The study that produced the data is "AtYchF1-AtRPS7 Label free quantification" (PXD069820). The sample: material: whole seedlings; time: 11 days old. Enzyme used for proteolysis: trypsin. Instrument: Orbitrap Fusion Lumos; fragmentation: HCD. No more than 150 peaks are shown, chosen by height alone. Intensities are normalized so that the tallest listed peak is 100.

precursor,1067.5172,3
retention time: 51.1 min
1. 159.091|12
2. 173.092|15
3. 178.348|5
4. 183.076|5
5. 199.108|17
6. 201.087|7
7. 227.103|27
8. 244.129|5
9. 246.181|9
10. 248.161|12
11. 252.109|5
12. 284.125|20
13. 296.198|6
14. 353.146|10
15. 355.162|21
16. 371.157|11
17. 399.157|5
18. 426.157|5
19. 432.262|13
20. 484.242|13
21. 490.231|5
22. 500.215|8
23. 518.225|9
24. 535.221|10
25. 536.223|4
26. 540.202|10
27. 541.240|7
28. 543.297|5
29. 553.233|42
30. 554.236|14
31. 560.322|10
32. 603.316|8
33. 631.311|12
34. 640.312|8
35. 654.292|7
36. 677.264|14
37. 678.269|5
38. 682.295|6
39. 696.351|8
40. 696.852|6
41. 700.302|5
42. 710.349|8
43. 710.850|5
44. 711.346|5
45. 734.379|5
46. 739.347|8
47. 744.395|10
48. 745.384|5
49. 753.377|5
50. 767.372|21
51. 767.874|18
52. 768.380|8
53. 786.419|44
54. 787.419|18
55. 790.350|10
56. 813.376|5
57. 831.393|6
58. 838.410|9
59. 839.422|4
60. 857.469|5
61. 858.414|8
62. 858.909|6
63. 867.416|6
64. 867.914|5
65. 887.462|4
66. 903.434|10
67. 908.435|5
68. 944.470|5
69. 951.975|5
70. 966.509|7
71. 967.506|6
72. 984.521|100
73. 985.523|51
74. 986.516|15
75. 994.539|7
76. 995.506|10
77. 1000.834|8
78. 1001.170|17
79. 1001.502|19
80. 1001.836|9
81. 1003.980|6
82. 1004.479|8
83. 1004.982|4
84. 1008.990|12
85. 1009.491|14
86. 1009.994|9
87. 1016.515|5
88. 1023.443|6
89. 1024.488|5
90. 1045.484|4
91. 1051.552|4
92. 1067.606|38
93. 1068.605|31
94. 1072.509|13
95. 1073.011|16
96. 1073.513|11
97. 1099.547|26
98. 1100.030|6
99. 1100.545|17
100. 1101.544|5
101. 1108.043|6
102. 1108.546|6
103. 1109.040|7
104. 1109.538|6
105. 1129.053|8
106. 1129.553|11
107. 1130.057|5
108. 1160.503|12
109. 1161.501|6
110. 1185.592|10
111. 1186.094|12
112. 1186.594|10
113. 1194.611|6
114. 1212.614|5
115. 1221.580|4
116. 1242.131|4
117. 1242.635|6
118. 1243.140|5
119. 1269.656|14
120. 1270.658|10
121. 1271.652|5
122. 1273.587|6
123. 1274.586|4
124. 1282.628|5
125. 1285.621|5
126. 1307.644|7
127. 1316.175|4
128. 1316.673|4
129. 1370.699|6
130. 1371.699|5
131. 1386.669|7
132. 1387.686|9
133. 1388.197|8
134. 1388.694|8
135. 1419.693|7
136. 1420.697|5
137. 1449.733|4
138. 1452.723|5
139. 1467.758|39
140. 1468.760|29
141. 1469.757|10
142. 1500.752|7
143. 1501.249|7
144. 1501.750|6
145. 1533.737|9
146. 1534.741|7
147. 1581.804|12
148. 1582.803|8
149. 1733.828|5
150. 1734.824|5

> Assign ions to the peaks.
246.181 y2
432.262 y3
560.322 y4
786.419 y6
887.462 y7
984.521 y8
1099.547 y9
1212.614 y10
1269.656 y11
1370.699 y12
1467.758 y13
734.379 y13(2+)
1581.804 y14
1003.980 y18(2+)
1072.509 y19(2+)
1129.053 y20(2+)
1185.592 y21(2+)
1242.131 y22(2+)
1387.686 y25(2+)
1500.752 y27(2+)
1000.834 y27(3+)
201.087 b2
831.393 b8
944.470 b9
1194.611 b11
1733.828 b16
867.416 b16(2+)
543.297 y4-NH3
966.509 y8-H2O
484.242 y8-NH3(2+)
1449.733 y13-H2O
183.076 b2-H2O
553.233 b6-H2O
700.302 b7-H2O
813.376 b8-H2O
858.414 b16-H2O(2+)
1100.030 b21-H2O(2+)
173.092 a2
199.108 int PT
227.103 int PE
252.109 int HN
284.125 int PEG
355.162 int PEQ
371.157 int PEGS
426.157 int HGC[Carbamidomethyl]A
518.225 int PEGSF
541.240 int PEQW
631.311 int PEGSFI
640.312 int PEQWV
739.347 int PTPEQW
159.091 imm(W)
554.236 b6-H2O iso1
787.419 y6 iso1
858.909 b16-H2O(2+) iso1
867.914 b16(2+) iso1
967.506 y8-H2O iso1
985.523 y8 iso1
1001.170 y27(3+) iso1
1001.502 y27(3+) iso2
1001.836 y27(3+) iso3
1004.479 y18(2+) iso1
1004.982 y18(2+) iso2
1073.011 y19(2+) iso1
1073.513 y19(2+) iso2
1100.545 y9 iso1
1101.544 y9 iso2
1129.553 y20(2+) iso1
1130.057 y20(2+) iso2
1186.094 y21(2+) iso1
1186.594 y21(2+) iso2
1242.635 y22(2+) iso1
1243.140 y22(2+) iso2
1270.658 y11 iso1
1271.652 y11 iso2
1371.699 y12 iso1
1388.197 y25(2+) iso1
1388.694 y25(2+) iso2
1468.760 y13 iso1
1469.757 y13 iso2
1501.249 y27(2+) iso1
1501.750 y27(2+) iso2
1582.803 y14 iso1
1734.824 b16 iso1

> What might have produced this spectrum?
EAPEGSFILLHGC[Carbamidomethyl]AHNPTGIDPTPEQWVK
Match probability: 99%